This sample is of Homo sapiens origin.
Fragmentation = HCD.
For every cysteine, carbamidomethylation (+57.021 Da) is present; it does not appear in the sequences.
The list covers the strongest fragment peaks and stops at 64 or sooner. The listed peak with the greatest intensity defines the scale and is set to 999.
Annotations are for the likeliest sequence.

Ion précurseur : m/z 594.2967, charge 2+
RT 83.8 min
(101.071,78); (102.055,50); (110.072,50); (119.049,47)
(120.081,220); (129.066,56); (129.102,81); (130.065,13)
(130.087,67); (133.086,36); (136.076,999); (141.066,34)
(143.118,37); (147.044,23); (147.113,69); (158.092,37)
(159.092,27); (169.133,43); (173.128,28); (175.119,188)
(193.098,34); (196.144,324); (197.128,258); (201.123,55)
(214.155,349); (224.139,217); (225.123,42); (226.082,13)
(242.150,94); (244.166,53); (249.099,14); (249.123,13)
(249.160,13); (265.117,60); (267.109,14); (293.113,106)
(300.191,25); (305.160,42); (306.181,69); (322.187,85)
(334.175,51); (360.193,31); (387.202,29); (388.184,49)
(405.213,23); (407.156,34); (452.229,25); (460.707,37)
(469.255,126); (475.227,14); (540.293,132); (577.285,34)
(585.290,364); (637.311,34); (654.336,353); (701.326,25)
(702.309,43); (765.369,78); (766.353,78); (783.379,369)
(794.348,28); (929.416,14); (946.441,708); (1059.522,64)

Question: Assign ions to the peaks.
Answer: y1+ +R 175.119; y2+ +F 322.187; y3+ +F 469.255; y4+ +A 540.293; y5+ +N 654.336; y6+ +E 783.379; y7+ +Y 946.441; y8+ +L 1059.522; b2+ +QL 242.150; b3+ +Y 405.213; y1-NH3+ 158.092; y2-NH3+ 305.160; y3-NH3+ 452.229; y5-NH3+ 637.311; y6-H2O+ 765.369; y6-NH3+ 766.353; y7-NH3+ 929.416; b2-H2O+ 224.139; b2-NH3+ 225.123; b3-H2O+ 387.202; b3-NH3+ 388.184; b6-H2O+ 701.326; b6-NH3+ 702.309; a1+ 101.071; a2+ 214.155; precursor-H2O++ 585.290; internal-YE-CO 265.117; internal-YE 293.113; internal-YEN 407.156; immonium E 102.055; immonium F 120.081; immonium Y 136.076

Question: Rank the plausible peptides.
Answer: QLYENAFFR
Probability correct: 0.99
Also possible: -

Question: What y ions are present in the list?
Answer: y1, y2, y3, y4, y5, y6, y7 and y8.

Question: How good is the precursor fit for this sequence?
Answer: The expected m/z is 594.2958, making the error +1.5 ppm.